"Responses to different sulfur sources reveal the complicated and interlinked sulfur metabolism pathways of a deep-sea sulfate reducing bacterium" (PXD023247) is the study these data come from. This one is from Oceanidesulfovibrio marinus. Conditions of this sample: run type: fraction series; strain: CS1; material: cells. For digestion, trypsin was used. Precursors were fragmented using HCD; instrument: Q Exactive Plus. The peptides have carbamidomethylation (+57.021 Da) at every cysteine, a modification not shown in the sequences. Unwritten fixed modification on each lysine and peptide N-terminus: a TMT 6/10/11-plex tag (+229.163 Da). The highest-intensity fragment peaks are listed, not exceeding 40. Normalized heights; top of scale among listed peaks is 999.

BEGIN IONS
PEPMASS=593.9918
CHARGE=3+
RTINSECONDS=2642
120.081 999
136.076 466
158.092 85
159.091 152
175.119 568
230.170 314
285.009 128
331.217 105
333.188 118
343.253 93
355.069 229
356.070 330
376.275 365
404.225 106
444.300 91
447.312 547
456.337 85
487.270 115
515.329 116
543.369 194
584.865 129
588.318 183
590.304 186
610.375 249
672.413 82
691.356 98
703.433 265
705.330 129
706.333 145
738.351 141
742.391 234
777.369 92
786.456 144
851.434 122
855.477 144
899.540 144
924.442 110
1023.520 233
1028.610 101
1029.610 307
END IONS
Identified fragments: 376.275 = y1 +K, 447.312 = y2 +A, 610.375 = y3 +Y, 343.253 = b1 +I, 456.337 = b2 +I, 543.369 = b3 +S, 1023.520 = b7, 588.318 = parent-NH3+++, 120.081 = immonium F, 136.076 = immonium Y, 230.170 = tag ion
Peptide candidates:
1. IISYSDDFYAK, probability 99%
Modifications: only the fixed ones
Calculated monoisotopic mass: 1778.9496 Da
Explained intensity: 44%
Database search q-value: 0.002
Source protein: Uncharacterized protein (DQK91_06345, A0A6P1ZM60)
Residues: 418-428
Species: Oceanidesulfovibrio marinus
Precursor neutral mass: 1778.954 Da
Likely also present: QETPGIFADWAASR (3+, m/z 593.31): 175.119 = y1, 333.188 = y3, 404.225 = y4, 487.270 = b2, 590.304 = y5, 705.330 = y6, 742.391 = b5, 855.477 = b6